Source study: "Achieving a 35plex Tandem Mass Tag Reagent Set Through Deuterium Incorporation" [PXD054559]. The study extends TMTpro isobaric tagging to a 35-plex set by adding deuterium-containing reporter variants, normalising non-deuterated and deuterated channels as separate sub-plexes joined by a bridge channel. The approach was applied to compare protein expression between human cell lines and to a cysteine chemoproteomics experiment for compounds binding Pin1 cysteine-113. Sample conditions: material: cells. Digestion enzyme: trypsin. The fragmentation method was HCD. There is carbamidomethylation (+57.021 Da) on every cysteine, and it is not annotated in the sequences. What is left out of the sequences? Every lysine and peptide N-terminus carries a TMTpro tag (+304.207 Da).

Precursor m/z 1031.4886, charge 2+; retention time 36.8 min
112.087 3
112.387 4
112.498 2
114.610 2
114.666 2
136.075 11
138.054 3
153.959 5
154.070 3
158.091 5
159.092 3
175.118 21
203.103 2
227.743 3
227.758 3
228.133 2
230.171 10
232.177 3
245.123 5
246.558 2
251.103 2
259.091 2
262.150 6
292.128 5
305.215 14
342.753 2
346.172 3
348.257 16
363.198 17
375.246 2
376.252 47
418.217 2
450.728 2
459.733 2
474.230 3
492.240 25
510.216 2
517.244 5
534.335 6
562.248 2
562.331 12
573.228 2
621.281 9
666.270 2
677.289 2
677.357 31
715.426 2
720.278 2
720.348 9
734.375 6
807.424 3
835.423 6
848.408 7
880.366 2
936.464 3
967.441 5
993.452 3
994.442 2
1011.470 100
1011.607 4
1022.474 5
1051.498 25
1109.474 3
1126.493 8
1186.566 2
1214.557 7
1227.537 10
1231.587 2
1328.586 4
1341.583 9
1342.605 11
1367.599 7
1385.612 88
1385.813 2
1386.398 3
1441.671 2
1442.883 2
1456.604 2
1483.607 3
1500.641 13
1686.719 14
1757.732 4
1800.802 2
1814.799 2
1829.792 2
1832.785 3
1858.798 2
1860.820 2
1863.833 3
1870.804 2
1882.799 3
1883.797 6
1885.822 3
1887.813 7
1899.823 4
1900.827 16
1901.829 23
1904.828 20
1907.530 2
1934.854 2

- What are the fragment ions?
  y(1) +R = 175.118 | y(2) +S = 262.150 | y(3) +T = 363.198 | y(4) +E = 492.240 | y(5) +E = 621.281 | y(6) +V = 720.348 | y(7) +Q = 848.408 | y(8) +Y = 1011.470 | y(9) +D = 1126.493 | y(10) +T = 1227.537 | y(11) +T = 1328.586 | y(12) +G = 1385.612 | y(13) +D = 1500.641 | y(14) +W = 1686.719 | b(1) +A = 376.252 | b(2) +W = 562.331 | b(3) +D = 677.357 | b(4) +G = 734.375 | b(5) +T = 835.423 | b(6) +T = 936.464 | b(7) +D = 1051.498 | b(8) +Y = 1214.557 | b(9) +Q = 1342.605 | b(10) +V = 1441.671 | b(13) +EET = 1800.802 | y(1)-NH3 = 158.091 | y(2)-NH3 = 245.123 | y(3)-NH3 = 346.172 | y(4)-H2O = 474.230 | y(8)-H2O = 993.452 | y(8)-NH3 = 994.442 | y(9)-NH3 = 1109.474 | y(12)-H2O = 1367.599 | y(13)-NH3 = 1483.607 | b(14)-NH3 = 1870.804 | a(1) = 348.257 | a(2) = 534.335 | a(5) = 807.424 | a(8) = 1186.566 | p-H2O++ = 1022.474 | TT internal = 203.103 | QV internal = 228.133 | EE internal = 259.091 | YQ internal = 292.128 | imm. R-NH3 = 112.087 | imm. Y = 136.075 | imm. W = 159.092 | intact tag = 305.215

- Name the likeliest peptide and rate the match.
  AWDGTTDYQVEETSR (secure, 99%)

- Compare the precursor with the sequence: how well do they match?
  Referenced to the computed m/z of 1031.4879, the error is +0.7 ppm.

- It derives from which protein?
  17S U2 SnRNP complex component HTATSF1 (HTATSF1, O43719), residues 346 to 360.

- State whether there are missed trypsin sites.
  No, none.

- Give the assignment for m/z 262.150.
  m/z 262.150: y(2), the last 2 residues (SR), charge 1+.